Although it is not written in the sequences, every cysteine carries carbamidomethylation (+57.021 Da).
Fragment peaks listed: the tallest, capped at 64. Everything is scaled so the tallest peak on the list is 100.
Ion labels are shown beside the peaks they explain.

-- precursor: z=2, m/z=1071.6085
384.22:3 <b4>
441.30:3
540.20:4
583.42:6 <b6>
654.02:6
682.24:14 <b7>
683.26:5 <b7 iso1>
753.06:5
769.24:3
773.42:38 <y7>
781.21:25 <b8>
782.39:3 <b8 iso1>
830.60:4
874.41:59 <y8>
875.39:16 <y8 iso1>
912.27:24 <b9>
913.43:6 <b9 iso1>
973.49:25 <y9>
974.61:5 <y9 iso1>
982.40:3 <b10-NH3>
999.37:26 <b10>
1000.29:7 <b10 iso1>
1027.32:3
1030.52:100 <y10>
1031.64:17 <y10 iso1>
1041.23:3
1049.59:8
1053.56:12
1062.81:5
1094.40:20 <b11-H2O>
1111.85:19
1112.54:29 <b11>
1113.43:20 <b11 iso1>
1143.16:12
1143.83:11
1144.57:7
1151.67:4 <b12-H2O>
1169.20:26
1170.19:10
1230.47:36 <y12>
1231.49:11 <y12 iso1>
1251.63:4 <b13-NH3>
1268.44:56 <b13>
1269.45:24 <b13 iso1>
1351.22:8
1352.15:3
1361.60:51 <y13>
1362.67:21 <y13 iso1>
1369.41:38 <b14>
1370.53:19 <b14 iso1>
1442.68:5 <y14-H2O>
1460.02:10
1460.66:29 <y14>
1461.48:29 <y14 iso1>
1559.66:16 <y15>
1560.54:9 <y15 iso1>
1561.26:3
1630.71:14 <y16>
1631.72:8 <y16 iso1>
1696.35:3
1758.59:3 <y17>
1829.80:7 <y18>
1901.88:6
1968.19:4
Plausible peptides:
  KIAAQAVVMSIGVTPETSLAR | 0.99
PTMs: none
Molecular formula: C93H164N26O29S
Calculated mass: 2141.1878 Da
Precursor mass error: +6.8 ppm
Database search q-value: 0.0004
Protein: NADPH-dependent 2,4-dienoyl-CoA reductase/sulfur reductase-like enzyme (C8U37_10848, A0A2T5IKY5)
Position in protein: 232-252
Organism: Trichococcus patagoniensis

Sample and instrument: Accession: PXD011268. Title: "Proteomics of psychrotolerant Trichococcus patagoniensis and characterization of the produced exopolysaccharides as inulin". Derived from Trichococcus patagoniensis. Conditions of this sample: strain: DSM 18806T; material: cells; treatment: growth at 0 °C; extract: French press lysate, in-gel tryptic digest; fraction: gel slice b. Digest: trypsin. Acquisition details: instrument LTQ Orbitrap, fragmentation CID. Fragment masses are of low resolution, good to about 0.5 m/z.